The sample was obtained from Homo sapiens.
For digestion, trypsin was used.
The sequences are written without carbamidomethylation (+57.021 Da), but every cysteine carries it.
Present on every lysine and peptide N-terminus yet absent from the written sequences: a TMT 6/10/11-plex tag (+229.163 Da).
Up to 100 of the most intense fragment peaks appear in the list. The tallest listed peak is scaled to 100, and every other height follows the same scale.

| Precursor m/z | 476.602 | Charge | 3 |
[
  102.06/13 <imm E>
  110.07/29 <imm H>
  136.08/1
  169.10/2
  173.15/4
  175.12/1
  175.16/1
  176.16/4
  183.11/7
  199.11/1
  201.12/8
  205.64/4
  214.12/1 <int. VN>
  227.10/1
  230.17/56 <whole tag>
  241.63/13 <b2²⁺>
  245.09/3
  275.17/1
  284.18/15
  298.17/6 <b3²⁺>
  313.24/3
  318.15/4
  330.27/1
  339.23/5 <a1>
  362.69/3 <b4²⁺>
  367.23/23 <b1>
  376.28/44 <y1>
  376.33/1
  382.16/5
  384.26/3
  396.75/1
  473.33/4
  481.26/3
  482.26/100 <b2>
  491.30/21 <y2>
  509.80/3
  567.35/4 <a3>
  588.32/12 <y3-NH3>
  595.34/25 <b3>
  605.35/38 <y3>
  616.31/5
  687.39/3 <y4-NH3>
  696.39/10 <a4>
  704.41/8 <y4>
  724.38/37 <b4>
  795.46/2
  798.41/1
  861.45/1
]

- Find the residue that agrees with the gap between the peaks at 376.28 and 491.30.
  The interval measures 115.02 and matches aspartate (D), residue mass 115.03.

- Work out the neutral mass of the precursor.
  Using (m/z − 1.00728) × 3, the mass is 1426.784 Da.

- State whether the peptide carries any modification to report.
  None to report.

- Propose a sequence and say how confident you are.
  HDLEVNDK (0.99)